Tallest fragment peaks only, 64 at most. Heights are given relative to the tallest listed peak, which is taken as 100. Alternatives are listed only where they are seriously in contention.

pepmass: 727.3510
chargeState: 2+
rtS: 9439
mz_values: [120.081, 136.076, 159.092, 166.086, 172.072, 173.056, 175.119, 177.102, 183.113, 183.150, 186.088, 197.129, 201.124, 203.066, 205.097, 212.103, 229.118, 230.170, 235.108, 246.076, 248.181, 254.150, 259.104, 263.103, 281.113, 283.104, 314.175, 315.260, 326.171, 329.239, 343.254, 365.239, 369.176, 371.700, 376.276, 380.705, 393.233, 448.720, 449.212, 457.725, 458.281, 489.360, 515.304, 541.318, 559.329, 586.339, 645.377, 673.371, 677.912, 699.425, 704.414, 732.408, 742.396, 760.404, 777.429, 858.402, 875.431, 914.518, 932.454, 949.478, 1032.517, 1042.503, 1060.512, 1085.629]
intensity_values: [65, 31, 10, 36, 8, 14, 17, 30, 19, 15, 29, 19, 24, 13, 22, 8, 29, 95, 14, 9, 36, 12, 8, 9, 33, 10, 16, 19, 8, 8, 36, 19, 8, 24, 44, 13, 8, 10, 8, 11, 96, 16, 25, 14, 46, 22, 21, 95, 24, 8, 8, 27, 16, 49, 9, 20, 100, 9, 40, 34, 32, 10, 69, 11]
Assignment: (tmt)-LDTNSDGQLDF
Conf.: 99%
PTMs: a TMT 6/10/11-plex tag on the N-terminus | Calculated mass: 1452.6935 Da | Backbone bonds with an ion: 10 of 10 | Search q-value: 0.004 | From protein: Protein S100-A11 (S100A11, P31949) | Residues: 67-77 | Specificity: one end was not made by the enzyme
Matched peaks: 120.081 (immonium F), 166.086 (y1+), 173.056 (DG internal), 186.088 (GQ internal), 201.124 (LD-CO internal), 203.066 (SD internal), 229.118 (LD internal), 230.170 (whole tag), 263.103 (y2-H2O+), 281.113 (y2+), 315.260 (a1+), 343.254 (b1+), 458.281 (b2+), 541.318 (b3-H2O+), 559.329 (b3+), 645.377 (a4+), 673.371 (b4+), 732.408 (a5+), 742.396 (b5-H2O+), 760.404 (b5+), 858.402 (b6-NH3+), 875.431 (b6+), 932.454 (b7+), 1032.517 (a8+), 1042.503 (b8-H2O+), 1060.512 (b8+)

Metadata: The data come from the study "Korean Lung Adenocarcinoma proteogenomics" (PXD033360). Organism: Homo sapiens. Sample conditions: material: lung tissue; clinical group: never-smoker lung adenocarcinoma without EGFR or ALK alteration; extract: tryptic peptides, high-pH reversed-phase fraction, global proteome; fraction: 10. The digest was prepared with trypsin. How were the spectra acquired? On Q Exactive, using HCD.